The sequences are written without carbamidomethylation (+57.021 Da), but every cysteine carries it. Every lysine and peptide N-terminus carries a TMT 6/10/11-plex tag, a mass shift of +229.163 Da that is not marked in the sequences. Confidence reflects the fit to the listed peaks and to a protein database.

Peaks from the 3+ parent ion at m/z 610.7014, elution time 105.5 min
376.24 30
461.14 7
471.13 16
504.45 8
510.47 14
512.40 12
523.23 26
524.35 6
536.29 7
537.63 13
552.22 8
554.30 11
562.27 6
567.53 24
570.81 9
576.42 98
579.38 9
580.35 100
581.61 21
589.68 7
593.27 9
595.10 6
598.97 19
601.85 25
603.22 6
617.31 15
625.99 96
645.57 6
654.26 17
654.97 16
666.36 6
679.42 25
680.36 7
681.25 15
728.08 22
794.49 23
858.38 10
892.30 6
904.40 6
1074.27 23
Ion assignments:
y3	580.35
b8^2	576.42
b9^2	625.99
y1	376.24
y2	523.23
y4	679.42
b8-H2O^2	567.53
b5	794.49
b11^2	728.08
b10^2	654.26
b2	471.13
b7^2	512.40
y6^2	461.14
y2+i	524.35
b10-H2O^2	645.57
y6-NH3	904.40
y3-H2O	562.27
Peptide call: LQPLLDNQVGFK [99%]
Modifications: only the fixed ones; Calculated mass: 1829.0817 Da; Precursor error: +0.4 ppm; Matched intensity: 66%; Bonds covered: 8 of 11; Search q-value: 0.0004; From protein: Proteasome subunit beta type-1 (Psmb1, O09061); Protein's organism: Mus musculus; Precursor neutral mass: 1829.082 Da; Stretches of unproven order: L1-Q2, P3-L5

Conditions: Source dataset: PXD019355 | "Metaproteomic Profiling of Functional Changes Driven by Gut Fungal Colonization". The sample was taken from Mus musculus. Jejunal tissue lysed by bead-beating, trypsin digested, TMT 6-plex labelled, C18 nanoLC 120 min gradient, Orbitrap Fusion Lumos with MS2 and MS3 (SPS) acquisition. Conditions of this sample: material: jejunal tissue. Digestion protease: trypsin. MS instrument: Orbitrap Fusion Lumos | fragmentation: CID. Fragment m/z values are accurate only to about 0.5.